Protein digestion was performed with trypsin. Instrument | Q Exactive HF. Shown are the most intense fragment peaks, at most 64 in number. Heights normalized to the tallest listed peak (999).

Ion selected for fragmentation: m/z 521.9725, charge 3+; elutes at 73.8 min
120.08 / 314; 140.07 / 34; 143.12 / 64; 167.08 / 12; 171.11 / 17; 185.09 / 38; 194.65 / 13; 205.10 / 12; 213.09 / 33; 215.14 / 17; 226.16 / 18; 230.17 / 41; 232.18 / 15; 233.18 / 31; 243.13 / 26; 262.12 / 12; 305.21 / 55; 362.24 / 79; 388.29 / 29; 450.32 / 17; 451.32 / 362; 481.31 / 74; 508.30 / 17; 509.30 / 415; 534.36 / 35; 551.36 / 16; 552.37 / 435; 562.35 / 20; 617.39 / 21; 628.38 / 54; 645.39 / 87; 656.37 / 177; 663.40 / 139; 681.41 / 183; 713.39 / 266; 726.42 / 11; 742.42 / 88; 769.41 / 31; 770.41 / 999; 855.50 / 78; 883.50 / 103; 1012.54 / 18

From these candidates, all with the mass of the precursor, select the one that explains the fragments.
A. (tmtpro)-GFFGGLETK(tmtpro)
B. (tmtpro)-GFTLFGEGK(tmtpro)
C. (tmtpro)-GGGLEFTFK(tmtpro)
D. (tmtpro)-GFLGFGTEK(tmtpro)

A - (tmtpro)-GFFGGLETK(tmtpro). Per candidate, the matched b and y ions number 11 for A, 4 for B, 3 for C and 6 for D.

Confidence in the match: 99%
Fragment assignments: y1 451.32; y1(2+) 226.16; y2 552.37; y3 681.41; b1 362.24; b2 509.30; b3 656.37; b4 713.39; b5 770.41; b6 883.50; b7 1012.54; y2-H2O 534.36; y3-H2O 663.40; a2 481.31; a3 628.38; a5 742.42; a6 855.50; internal GL-CO 143.12; internal GL 171.11; internal FG 205.10; internal LE-CO 215.14; internal LE 243.13; internal FGG 262.12; imm. F 120.08; cleaved tag 305.21